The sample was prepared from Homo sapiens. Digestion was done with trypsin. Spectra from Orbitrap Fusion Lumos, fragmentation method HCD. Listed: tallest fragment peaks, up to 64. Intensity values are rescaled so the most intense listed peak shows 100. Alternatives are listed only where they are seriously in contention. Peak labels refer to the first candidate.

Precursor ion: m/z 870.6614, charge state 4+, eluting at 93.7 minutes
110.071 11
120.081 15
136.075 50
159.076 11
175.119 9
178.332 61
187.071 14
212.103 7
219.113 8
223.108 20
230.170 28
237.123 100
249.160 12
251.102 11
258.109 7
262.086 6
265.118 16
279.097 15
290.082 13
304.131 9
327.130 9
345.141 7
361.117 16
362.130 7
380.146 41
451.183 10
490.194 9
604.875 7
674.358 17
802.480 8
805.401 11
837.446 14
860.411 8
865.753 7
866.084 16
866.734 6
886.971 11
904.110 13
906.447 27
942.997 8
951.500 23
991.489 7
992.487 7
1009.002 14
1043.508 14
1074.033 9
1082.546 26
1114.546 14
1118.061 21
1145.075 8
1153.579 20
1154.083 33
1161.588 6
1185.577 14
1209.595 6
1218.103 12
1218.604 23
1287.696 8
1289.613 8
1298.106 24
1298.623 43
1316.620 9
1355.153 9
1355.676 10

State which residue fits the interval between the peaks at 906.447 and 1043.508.
Gap 137.061: histidine (H), residue mass 137.059.

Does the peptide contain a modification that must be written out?
Yes, it is modified: carbamidomethylation on C9 and a TMT 6/10/11-plex tag on K17.

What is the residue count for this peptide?
30 residues.

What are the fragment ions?
a2 at 237.123 | immonium Y at 136.075 | y13-H2O at 1298.623 | b3 at 380.146 | y20^2 13C at 1154.083 | whole tag at 230.170 | y9 at 906.447 | y18^2 at 1082.546 | y22^2 at 1298.106 | y16^2 at 951.500 | y21^2 13C at 1218.604 | y19^2 at 1118.061 | y20^2 at 1153.579 | int SY-CO at 223.108 | y7 at 674.358 | y22^3 13C at 866.084 | int C[Carbamidomethyl]EA at 361.117 | b2 at 265.118 | immonium F at 120.081 | int YD at 279.097 | y17^2 at 1009.002 | y11 at 1114.546 | y14^2 at 837.446 | y12 at 1185.577 | int DA at 187.071 | y10 at 1043.508 | int C[Carbamidomethyl]E at 290.082 | y21^2 at 1218.103 | y8 at 805.401 | y15^2 at 886.971 | int AS at 159.076 | int SY at 251.102 | immonium H at 110.071 | b4 at 451.183 | y1 at 175.119 | y13 at 1316.620 | y18-NH3^2 at 1074.033 | y16-NH3^2 at 942.997 | y22-NH3^2 at 1289.613 | int AF at 219.113 | y20-NH3^2 at 1145.075 | b3-H2O at 362.130 | y22^3 at 865.753 | int DAAS at 345.141 | int DAA at 258.109 | y21-NH3^2 at 1209.595 | int C[Carbamidomethyl]E-CO at 262.086

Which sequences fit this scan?
TYDAASYIC[Carbamidomethyl]EAAFDEVK[TMT6plex]MAAHTMGNATVGR
Estimated probability: 99%